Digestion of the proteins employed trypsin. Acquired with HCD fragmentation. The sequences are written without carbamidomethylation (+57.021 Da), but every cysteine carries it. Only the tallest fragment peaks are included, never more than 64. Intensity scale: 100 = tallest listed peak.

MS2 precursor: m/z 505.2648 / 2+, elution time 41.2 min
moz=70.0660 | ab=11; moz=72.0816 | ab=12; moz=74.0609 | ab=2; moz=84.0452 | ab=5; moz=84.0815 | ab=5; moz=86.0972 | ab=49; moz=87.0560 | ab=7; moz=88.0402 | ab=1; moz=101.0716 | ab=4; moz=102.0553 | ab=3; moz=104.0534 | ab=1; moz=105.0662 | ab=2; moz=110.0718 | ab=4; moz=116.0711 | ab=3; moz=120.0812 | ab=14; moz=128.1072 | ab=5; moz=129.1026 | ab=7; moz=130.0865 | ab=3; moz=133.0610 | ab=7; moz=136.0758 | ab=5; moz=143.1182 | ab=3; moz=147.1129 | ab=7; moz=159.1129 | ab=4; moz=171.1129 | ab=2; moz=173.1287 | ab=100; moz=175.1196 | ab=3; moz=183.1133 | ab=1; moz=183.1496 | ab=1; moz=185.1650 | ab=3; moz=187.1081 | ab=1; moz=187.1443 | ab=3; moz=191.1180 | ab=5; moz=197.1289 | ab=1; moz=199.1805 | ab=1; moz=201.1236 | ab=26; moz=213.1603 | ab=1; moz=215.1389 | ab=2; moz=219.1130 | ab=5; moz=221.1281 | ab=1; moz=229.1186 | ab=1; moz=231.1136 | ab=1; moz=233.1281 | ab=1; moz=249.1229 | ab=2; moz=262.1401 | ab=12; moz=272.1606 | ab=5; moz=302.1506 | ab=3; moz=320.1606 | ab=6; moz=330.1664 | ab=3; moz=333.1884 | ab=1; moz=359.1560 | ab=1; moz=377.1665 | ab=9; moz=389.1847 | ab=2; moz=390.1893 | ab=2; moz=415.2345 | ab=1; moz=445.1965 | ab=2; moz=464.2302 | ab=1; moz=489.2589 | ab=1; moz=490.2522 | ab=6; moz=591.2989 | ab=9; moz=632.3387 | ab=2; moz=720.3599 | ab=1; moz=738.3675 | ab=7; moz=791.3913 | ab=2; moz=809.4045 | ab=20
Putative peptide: SIAFTLDDK
Assignment confidence: firm, 99%
PTMs: none
Theoretical neutral mass: 1008.5128 Da
Precursor mass error: +2.2 ppm
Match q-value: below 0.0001
Precursor neutral mass: 1008.515 Da
Stretches of unproven order: S1-I2
Peak identities: Imm-T 74.0609, Imm-K-NH3 84.0815, Imm-L/I 86.0972, Imm-D 88.0402, Imm-F 120.0812, y1-H2O 129.1026, y1-NH3 130.0865, y1 147.1129, a2 173.1287, b2-H2O 183.1133, internal TL-CO 187.1443, internal AF-CO 191.1180, internal TL-H2O 197.1289, b2 201.1236, internal TL 215.1389, internal AF 219.1130, internal FT-CO 221.1281, internal LD 229.1186, internal FT-H2O 231.1136, internal FT 249.1229, y2 262.1401, b3 272.1606, internal AFT-H2O 302.1506, internal AFT 320.1606, internal TLD 330.1664, y3-H2O 359.1560, y3 377.1665, internal TLDD 445.1965, y4 490.2522, y5 591.2989, y6-H2O 720.3599, y6 738.3675, y7-H2O 791.3913, y7 809.4045